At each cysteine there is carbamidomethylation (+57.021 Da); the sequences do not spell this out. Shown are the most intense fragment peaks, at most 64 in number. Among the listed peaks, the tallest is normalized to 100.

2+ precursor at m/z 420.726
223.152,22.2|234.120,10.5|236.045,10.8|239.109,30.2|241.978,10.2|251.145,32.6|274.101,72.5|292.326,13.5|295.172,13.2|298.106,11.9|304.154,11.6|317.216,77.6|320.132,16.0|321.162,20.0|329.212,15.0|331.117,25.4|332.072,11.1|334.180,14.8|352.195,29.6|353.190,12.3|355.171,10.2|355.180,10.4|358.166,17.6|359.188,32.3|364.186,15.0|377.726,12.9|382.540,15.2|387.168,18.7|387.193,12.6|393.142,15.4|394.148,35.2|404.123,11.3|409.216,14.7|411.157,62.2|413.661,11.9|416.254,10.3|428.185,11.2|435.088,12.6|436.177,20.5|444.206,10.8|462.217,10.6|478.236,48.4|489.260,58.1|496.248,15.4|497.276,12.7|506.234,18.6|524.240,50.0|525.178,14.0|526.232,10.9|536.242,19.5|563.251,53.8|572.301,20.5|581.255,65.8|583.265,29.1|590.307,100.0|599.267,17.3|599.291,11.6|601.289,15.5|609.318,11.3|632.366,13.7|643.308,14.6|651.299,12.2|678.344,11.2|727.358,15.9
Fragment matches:
317.216,y3 +IGK
489.260,y5 +GD
590.307,y6 +T
727.358,y7 +H
364.186,y7 2+
251.145,b2 +LH
352.195,b3 +T
409.216,b4 +G
524.240,b5 +D
572.301,y6-H2O
355.180,y7-H2O 2+
334.180,b3-H2O
506.234,b5-H2O
223.152,a2
496.248,a5
274.101,int TGD
411.157,int HTGD
Candidates:
1. LHTGDIGK (almost certain)
Modified residues: none; Elemental formula: C36H61N11O12; Theoretical neutral mass: 839.4501 Da; Share of listed intensity explained: 43%; Bond coverage: 5 of 7; Measured neutral mass: 839.437 Da; Order not shown by the fragments: I6-K8

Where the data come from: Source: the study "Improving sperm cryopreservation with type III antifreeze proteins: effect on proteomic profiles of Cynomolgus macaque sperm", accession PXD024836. Conditions of this sample: organism: Macaca fascicularis; material: sperm. Enzymatic digestion was performed using trypsin. Acquired on timsTOF Pro.